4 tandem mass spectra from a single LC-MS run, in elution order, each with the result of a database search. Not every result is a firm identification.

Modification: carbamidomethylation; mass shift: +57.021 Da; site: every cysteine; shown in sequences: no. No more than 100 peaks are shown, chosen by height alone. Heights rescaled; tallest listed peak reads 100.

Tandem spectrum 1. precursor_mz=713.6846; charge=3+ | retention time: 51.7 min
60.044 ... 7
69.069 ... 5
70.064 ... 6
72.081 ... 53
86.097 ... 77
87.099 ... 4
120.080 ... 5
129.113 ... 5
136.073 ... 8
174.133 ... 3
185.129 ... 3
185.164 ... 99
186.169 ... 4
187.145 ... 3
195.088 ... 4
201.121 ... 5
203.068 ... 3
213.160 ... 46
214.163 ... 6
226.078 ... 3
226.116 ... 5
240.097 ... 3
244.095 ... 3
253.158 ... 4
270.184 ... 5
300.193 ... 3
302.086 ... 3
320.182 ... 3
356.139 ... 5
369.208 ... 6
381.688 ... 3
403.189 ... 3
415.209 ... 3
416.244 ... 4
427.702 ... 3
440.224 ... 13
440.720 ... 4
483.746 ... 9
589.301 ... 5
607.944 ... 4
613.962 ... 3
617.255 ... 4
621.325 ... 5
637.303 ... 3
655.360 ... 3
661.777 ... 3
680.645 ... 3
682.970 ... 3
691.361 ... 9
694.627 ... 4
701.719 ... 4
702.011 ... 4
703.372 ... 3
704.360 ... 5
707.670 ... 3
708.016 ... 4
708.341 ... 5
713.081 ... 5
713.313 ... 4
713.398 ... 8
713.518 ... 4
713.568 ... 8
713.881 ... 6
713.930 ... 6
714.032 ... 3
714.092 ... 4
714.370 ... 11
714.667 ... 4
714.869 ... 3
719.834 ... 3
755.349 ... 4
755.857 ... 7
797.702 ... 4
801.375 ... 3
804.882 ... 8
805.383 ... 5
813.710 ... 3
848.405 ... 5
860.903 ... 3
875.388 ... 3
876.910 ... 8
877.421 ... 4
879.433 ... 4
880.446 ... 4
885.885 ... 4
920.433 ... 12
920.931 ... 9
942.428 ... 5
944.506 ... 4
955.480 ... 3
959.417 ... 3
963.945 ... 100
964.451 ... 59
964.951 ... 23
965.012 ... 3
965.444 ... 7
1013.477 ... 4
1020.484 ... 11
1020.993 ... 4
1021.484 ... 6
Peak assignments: no assignments
Ranked matches: no reliable match

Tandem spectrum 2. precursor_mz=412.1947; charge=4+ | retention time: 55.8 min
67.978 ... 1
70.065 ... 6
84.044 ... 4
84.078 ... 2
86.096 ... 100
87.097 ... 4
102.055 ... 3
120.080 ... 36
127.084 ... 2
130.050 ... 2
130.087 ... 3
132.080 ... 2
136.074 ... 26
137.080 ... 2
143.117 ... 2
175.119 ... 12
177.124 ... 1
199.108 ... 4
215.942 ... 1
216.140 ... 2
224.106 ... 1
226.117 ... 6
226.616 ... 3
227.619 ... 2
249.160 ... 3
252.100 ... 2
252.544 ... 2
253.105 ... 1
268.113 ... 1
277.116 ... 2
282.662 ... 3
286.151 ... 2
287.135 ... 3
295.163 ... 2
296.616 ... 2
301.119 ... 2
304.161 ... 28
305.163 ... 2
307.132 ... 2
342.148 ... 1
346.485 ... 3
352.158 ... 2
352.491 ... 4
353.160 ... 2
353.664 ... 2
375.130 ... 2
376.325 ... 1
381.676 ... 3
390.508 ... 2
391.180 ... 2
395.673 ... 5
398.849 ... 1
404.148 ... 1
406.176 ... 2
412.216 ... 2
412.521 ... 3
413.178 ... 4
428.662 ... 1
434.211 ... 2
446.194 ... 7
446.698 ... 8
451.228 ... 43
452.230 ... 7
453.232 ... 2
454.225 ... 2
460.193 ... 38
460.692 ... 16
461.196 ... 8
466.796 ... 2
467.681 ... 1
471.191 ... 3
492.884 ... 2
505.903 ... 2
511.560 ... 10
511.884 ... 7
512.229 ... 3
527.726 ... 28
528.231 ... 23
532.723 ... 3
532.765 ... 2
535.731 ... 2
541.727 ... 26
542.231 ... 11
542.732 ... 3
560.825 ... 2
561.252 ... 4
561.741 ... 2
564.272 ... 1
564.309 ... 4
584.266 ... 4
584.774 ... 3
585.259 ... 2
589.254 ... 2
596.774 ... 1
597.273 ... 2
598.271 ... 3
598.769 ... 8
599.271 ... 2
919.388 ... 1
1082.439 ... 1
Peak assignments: 175.119 = y1, 304.161 = y2, 451.228 = y3, 226.117 = y3^2+, 564.309 = y4, 282.662 = y4^2+, 561.252 = y9^2+, 596.774 = y10^2+, 454.225 = b5, 919.388 = b10, 1082.439 = b11, 286.151 = y2-18, 287.135 = y2-17, 434.211 = y3-17, 467.681 = y7-17^2+, 564.272 = b7-18, 143.117 = a2, 277.116 = internal FE, 70.065 = imm. P, 84.044 = imm. E-18, 86.096 = imm. L/I, 102.055 = imm. E, 120.080 = imm. F, 136.074 = imm. Y, 305.163 = y2 isotope, 452.230 = y3 isotope, 453.232 = y3 2nd isotope, 597.273 = y10^2+ isotope
Ranked matches:
  LGGPEAGLGEYLFER and a calcium ion in place of two protons (+37.947 Da), position not fixed by the fragments, very likely
Species: Homo sapiens

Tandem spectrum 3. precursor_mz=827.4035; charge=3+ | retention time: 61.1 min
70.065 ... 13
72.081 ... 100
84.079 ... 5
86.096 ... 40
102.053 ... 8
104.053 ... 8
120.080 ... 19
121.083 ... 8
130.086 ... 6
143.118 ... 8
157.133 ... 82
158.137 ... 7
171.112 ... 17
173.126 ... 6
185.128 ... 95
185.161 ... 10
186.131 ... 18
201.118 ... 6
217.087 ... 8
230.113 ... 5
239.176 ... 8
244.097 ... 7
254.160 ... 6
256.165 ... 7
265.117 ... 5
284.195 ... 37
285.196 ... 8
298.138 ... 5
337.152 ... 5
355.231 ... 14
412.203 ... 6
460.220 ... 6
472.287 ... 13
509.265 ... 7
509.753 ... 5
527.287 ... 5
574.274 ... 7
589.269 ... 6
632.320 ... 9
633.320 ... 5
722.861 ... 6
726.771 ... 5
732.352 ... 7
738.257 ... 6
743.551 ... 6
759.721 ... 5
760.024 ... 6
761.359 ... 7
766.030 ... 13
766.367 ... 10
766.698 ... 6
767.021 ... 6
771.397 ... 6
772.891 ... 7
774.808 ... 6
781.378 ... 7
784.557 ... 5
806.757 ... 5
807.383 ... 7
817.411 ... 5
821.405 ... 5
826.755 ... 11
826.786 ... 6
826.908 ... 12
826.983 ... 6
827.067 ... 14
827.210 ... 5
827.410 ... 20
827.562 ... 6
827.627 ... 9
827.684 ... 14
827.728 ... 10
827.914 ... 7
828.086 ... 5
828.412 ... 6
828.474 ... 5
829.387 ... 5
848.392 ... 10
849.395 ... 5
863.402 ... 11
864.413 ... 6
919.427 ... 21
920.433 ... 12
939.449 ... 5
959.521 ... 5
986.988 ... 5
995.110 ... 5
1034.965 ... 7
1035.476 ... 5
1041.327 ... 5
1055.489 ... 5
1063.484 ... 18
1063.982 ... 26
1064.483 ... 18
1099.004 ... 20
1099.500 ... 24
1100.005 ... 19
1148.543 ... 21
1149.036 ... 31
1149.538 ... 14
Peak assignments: 472.287 = y4, 632.320 = y5, 761.359 = y6, 848.392 = y7, 919.427 = y8, 460.220 = y8^2+, 509.753 = y9^2+, 863.402 = y15^2+, 1034.965 = y18^2+, 1063.484 = y19^2+, 1099.004 = y20^2+, 1148.543 = y21^2+, 766.030 = y21^3+, 185.128 = b2, 284.195 = b3, 355.231 = b4, 527.287 = b6, 509.265 = b6-18, 157.133 = a2, 821.405 = prec-18^3+, 143.118 = internal VA-28, 171.112 = internal VA, 70.065 = imm. P, 72.081 = imm. V, 86.096 = imm. L/I, 158.137 = a2 isotope, 186.131 = b2 isotope, 285.196 = b3 isotope, 633.320 = y5 isotope, 766.367 = y21^3+ isotope, 766.698 = y21^3+ 2nd isotope, 849.395 = y7 isotope, 920.433 = y8 isotope, 1063.982 = y19^2+ isotope, 1064.483 = y19^2+ 2nd isotope, 1099.500 = y20^2+ isotope, 1100.005 = y20^2+ 2nd isotope, 1149.036 = y21^2+ isotope, 1149.538 = y21^2+ 2nd isotope
Ranked matches:
  AIVAGDEVIQEVDTVASECPSLR, carrying a sodium ion in place of a proton (+21.982 Da) at an undetermined site, very likely

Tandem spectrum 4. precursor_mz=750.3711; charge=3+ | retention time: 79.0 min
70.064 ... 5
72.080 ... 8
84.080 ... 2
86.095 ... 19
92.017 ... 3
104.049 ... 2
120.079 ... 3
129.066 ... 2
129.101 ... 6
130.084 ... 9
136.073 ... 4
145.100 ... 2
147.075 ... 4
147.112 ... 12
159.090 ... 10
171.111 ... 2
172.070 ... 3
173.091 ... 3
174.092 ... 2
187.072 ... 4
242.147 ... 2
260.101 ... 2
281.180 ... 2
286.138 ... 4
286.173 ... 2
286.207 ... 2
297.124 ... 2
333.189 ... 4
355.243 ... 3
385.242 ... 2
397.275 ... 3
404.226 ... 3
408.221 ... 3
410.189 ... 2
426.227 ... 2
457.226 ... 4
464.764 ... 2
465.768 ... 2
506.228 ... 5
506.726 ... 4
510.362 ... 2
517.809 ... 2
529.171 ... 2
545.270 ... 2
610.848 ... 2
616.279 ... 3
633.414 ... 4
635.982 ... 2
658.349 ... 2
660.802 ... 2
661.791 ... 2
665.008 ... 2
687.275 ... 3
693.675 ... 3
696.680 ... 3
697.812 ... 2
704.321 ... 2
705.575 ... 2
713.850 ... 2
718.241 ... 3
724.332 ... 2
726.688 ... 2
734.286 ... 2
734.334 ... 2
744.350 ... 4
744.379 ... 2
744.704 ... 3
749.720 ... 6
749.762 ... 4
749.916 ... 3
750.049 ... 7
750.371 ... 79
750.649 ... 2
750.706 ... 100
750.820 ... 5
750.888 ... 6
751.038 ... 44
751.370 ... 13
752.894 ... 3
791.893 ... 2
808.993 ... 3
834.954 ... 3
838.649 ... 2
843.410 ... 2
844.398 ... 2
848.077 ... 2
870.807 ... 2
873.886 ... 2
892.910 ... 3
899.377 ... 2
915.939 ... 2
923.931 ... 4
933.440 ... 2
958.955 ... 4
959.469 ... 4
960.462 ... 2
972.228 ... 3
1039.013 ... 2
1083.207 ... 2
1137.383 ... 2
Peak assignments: 147.112 = y1, 333.189 = y2, 404.226 = y3, 464.764 = y9^2+, 1039.013 = y18^2+, 726.688 = y19^3+, 173.091 = b2, 286.173 = b3, 385.242 = b4, 545.270 = b5, 658.349 = b6, 129.101 = y1-18, 130.084 = y1-17, 844.398 = y15-17^2+, 923.931 = y16-18^2+, 145.100 = a2, 744.350 = prec-18^3+, 70.064 = imm. P, 72.080 = imm. V, 84.080 = imm. K-17, 86.095 = imm. L/I, 120.079 = imm. F, 136.073 = imm. Y, 159.090 = imm. W
Ranked matches:
  ATLVCLISDFYPGAVTVAWK + a calcium ion in place of two protons (+37.947 Da) (site open), toss-up

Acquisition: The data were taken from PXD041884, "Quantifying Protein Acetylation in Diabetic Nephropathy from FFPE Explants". Organism: Homo sapiens. The study tests whether lysine acetylation and protein abundance differ in formalin-fixed paraffin-embedded kidney explant tissue from patients with diabetic kidney disease (n=5) compared with non-diabetic donors (n=7). Total proteome and acetyl-lysine immunoprecipitated peptides were profiled. The deposited runs are group-pooled samples acquired in MS/MS mode to build the peptide identification library. Experimental condition: material: kidney explant tissue (formalin-fixed paraffin-embedded); clinical group: diabetic kidney disease. For digestion, trypsin was used. Peptides were fragmented with CID and the spectra were recorded on 6550 iFunnel Q-TOF LC/MS.